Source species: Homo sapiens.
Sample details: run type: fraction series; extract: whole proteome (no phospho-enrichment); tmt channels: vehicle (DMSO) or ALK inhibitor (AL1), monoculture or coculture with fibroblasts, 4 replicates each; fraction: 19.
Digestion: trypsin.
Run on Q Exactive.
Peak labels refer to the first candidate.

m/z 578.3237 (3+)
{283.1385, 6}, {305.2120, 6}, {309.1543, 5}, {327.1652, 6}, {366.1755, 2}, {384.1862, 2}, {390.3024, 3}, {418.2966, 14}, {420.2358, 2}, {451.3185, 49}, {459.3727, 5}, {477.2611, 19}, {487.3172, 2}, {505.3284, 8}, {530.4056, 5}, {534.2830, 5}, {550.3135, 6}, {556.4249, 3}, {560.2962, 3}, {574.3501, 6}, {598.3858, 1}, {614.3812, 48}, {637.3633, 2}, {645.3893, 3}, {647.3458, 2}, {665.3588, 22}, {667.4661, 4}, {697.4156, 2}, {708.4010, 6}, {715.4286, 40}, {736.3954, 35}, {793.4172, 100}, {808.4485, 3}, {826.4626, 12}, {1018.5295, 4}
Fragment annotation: 451.3185: y1 | 614.3812: y2 | 715.4286: y3 | 418.2966: b1 | 505.3284: b2 | 665.3588: b3 | 736.3954: b4 | 793.4172: b5 | 1018.5295: b7 | 697.4156: y3-H2O | 826.4626: y4-NH3 | 487.3172: b2-H2O | 647.3458: b3-H2O | 390.3024: a1 | 637.3633: a3 | 708.4010: a4 | 283.1385: GPQ internal | 309.1543: PQT-H2O internal | 327.1652: PQT internal | 384.1862: GPQT internal | 305.2120: tag ion
Match: [TMTpro]-ISC[Carbamidomethyl]AGPQTYK[TMTpro] [firm]
Modifications: a TMTpro tag on the N-terminus, carbamidomethylation on C3 and a TMTpro tag on K10
Molecular formula: C64[13C]14H127N15[15N]4O22S
Monoisotopic mass: 1731.9475 Da
Precursor mass error: +1.0 ppm
Share of listed intensity explained: 85%
Organism: Homo sapiens
Neutral mass: 1731.949 Da
Stretches of unproven order: P6-Q7